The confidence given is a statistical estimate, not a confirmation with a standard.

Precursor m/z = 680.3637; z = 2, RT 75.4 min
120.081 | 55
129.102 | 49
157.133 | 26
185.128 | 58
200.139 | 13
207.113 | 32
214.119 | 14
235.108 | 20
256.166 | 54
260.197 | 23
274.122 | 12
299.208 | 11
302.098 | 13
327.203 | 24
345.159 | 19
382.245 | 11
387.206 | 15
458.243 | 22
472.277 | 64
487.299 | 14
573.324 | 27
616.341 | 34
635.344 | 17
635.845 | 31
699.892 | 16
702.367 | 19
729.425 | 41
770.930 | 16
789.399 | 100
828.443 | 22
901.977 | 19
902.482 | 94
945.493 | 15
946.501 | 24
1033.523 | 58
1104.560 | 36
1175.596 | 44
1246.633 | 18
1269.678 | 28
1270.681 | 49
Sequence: IAAAMLSETPDIK (confident)
Modifications: none | Molecular formula: C59H102N14O20S | Precursor error: +1.0 ppm | Bond coverage: 10 of 12 | Measured neutral mass: 1358.713 Da | Residues whose order the peaks leave open: P10-D11, I12-K13
Labelled peaks: 129.102 is y1-H2O; 157.133 is a2; 185.128 is b2; 214.119 is internal AAA; 256.166 is b3; 260.197 is y2; 274.122 is internal AAM; 299.208 is a4; 327.203 is b4; 345.159 is internal AAAM; 387.206 is internal AAML; 458.243 is b5; 472.277 is y4; 573.324 is y5; 702.367 is y6; 789.399 is y7; 902.482 is y8; 1033.523 is y9; 1104.560 is y10; 1175.596 is y11; 1246.633 is y12
Likely interfering peptide: FSFDAAKPEDAKIEVNVR, charge 3, m/z 679.35; its peaks: 235.108 is b2; 487.299 is y4; 616.341 is y5; 729.425 is y6; 1269.678 is y11

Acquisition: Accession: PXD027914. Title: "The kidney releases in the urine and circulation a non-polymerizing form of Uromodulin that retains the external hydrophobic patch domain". The sample: organism: Homo sapiens; method: Orbitrap Fusion Lumos, trypsin digest, EThcD. Proteolysis was carried out with trypsin. Fragmentation | HCD.